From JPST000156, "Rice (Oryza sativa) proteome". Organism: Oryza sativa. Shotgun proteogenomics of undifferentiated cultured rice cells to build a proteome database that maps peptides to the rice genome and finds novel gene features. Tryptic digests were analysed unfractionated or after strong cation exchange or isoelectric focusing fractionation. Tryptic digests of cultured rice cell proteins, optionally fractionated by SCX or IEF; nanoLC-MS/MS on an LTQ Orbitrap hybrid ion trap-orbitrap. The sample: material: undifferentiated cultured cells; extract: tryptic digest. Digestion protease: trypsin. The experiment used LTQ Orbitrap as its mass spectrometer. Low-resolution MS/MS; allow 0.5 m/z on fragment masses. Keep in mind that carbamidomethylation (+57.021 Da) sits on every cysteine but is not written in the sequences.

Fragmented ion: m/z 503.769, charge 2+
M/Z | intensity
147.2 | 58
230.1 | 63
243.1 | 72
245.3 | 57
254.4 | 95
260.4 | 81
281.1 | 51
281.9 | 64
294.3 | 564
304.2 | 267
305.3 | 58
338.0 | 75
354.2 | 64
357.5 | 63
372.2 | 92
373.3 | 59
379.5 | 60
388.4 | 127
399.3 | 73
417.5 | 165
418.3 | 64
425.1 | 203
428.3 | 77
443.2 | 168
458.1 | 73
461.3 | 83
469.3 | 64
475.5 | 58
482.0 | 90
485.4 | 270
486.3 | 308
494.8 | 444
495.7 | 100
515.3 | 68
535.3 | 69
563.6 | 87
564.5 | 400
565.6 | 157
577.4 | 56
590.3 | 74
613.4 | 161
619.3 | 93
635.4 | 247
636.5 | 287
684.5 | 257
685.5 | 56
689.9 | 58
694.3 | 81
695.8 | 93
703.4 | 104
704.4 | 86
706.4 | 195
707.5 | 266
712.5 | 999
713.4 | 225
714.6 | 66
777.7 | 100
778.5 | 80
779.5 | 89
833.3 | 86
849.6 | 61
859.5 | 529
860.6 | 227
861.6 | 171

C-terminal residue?
Arginine (R).

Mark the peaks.
304.2 = y(2) +ER | 417.5 = y(3) +L | 564.5 = y(4) +F | 635.4 = y(5) +A | 706.4 = y(6) +A | 230.1 = b(3) +SAA | 372.2 = b(5) +AA | 443.2 = b(6) +A | 590.3 = b(7) +F | 703.4 = b(8) +L | 399.3 = y(3)-H2O | 354.2 = b(5)-H2O | 425.1 = y(8)²⁺ or b(6)-H2O | 494.8 = p-H2O²⁺ | 418.3 = y(3) 13C | 565.6 = y(4) 13C

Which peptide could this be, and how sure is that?
SAAAAAFLER
Match confidence: very high
Close rivals: nothing close